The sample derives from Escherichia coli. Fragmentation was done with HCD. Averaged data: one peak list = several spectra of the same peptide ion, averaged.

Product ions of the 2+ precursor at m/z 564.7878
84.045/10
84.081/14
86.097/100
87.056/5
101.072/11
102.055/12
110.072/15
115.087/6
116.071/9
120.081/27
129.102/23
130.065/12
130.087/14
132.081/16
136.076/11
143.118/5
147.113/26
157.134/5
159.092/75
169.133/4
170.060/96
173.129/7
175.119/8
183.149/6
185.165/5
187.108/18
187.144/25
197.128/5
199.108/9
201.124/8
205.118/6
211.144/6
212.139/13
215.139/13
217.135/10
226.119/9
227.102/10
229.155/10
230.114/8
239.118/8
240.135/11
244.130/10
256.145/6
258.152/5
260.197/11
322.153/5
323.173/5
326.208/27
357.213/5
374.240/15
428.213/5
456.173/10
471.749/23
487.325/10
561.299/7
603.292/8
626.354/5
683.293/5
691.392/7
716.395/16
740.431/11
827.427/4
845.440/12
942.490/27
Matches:
1. WPENDINLK | very strong, 99%
PTMs: none | Formula: C51H77N13O16 | Bond coverage: 7 of 8 | Taxon: Escherichia coli
Fragment ions: 84.045 imm. E-H2O, 84.081 imm. K-NH3, 86.097 imm. L/I, 87.056 imm. N, 102.055 imm. E, 129.102 y1-H2O, 130.087 y1-NH3, 147.113 y1, 159.092 imm. W, 256.145 a2, 260.197 y2, 357.213 y3-NH3, 374.240 y3, 456.173 internal PEND, 471.749 y8 2+, 487.325 y4, 683.293 internal PENDIN, 716.395 y6, 827.427 y7-H2O, 845.440 y7, 942.490 y8